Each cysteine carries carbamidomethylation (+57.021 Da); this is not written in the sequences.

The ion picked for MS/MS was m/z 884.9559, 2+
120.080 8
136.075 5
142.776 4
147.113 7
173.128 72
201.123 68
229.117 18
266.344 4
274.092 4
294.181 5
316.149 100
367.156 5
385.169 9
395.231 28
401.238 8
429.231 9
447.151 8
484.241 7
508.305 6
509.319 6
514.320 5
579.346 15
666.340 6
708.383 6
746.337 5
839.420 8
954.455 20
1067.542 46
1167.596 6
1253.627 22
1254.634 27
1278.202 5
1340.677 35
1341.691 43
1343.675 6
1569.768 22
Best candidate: SIDISSVLDMEAITFK, probability 0.99
Matched intensity: 85% | Bond coverage: 13 of 15 | Order taken from the database: S1-I2, S6-V7
Peak annotations: [(147.11, "y1 +K"), (294.18, "y2 +F"), (395.23, "y3 +T"), (508.31, "y4 +I"), (579.35, "y5 +A"), (708.38, "y6 +E"), (839.42, "y7 +M"), (954.46, "y8 +D"), (1067.54, "y9 +L"), (1253.63, "y11 +SV"), (1340.68, "y12 +S"), (201.12, "b2 +SI"), (316.15, "b3 +D"), (429.23, "b4 +I"), (173.13, "a2"), (401.24, "a4"), (229.12, "ID internal"), (447.15, "DMEA internal"), (120.08, "imm F"), (1254.63, "y11 isotope"), (1341.69, "y12 isotope")]

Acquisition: The sample originates from Homo sapiens. Sample conditions: fraction: 04. Fragmentation = HCD.